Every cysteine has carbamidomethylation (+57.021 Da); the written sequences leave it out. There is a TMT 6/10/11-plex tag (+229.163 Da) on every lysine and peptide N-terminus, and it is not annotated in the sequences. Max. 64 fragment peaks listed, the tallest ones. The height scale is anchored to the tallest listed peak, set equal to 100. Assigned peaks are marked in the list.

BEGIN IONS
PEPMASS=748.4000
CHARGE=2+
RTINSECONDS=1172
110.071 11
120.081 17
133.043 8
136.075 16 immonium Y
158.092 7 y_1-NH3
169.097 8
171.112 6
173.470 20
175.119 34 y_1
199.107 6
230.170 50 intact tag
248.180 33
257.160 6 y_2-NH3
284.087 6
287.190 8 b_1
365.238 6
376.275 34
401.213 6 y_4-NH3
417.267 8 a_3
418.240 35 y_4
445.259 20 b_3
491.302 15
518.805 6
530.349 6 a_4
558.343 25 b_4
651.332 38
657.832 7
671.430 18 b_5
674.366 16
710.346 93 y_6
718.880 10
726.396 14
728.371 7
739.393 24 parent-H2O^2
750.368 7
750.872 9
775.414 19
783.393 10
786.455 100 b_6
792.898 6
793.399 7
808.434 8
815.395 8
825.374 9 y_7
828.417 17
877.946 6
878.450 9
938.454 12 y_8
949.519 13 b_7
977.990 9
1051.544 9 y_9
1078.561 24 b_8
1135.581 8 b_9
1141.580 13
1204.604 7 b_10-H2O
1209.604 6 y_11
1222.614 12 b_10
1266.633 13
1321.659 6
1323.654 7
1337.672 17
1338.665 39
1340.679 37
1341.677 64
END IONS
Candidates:
  GGTIIDYEGSVR	99%
Molecular formula: C62[13C]4H107N16[15N]O22
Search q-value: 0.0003
Species: Chaetomium thermophilum
Order taken from the database: G2-T3

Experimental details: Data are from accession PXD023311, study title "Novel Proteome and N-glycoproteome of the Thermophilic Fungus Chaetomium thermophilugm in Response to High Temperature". This sample is of Thermochaetoides thermophila origin. Sample details: strain: CGMCC 3.17990; material: mycelium; medium: CCM medium; time: 3 days growth; temperature: 30, 50 and 55 °C mixed in one TMT set; fraction: 13. The protease here was trypsin. Instrument: Q Exactive Plus; fragmentation: HCD.